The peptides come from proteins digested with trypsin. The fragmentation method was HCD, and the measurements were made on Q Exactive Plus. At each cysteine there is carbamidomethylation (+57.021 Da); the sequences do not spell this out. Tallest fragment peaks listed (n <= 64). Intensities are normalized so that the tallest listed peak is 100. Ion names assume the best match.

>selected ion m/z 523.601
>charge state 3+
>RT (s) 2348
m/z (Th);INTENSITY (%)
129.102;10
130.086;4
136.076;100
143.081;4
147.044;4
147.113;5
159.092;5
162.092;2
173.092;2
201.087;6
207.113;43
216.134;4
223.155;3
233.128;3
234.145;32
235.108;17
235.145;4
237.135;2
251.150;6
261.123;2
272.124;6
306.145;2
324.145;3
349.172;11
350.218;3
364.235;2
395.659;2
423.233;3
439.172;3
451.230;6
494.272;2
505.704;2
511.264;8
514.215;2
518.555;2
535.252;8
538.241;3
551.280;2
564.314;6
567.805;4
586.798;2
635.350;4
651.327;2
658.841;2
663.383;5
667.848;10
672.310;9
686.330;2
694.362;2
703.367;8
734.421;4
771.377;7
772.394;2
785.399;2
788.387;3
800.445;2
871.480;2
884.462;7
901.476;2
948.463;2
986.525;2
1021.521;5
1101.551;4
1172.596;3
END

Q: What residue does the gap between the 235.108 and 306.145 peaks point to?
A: Peak-to-peak difference 71.037; matches alanine (A), residue mass 71.037.

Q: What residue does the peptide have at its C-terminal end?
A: That is lysine (K).

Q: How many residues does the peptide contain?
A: It has 13 residues.

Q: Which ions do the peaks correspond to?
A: y_1 +K (147.11), y_2 +S (234.15), y_3 +N[Deamidated] (349.17), y_4 +W (535.25), y_5 +H (672.31), y_6 +V (771.38), y_7 +L (884.46), y_8 +H (1021.52), y_8^2+ (511.26), y_9^2+ +L (567.81), y_11^2+ +AE (667.85), y_12^2+ +A (703.37), b_2 +YA (235.11), b_3 +A (306.15), y_1-H2O (129.10), y_1-NH3 (130.09), y_2-H2O (216.13), y_11-H2O^2+ (658.84), y_12-H2O^2+ (694.36), a_2 (207.11), int(AA) (143.08), int(AE-CO) (173.09), int(AE) (201.09), int(LH-CO) (223.16), int(VH) (237.14), int(LH) (251.15), int(AAE) (272.12), int(HW) (324.15), int(HLV) (350.22), int(LHL) (364.24), int(HWN[Deamidated]) (439.17), int(AELH) (451.23), int(VHWN[Deamidated]) (538.24), immonium Y (136.08), immonium W (159.09)

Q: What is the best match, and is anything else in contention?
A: YAAELHLVHWN[Deamidated]SK
Estimated probability: 99%

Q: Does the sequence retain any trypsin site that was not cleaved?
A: None were missed.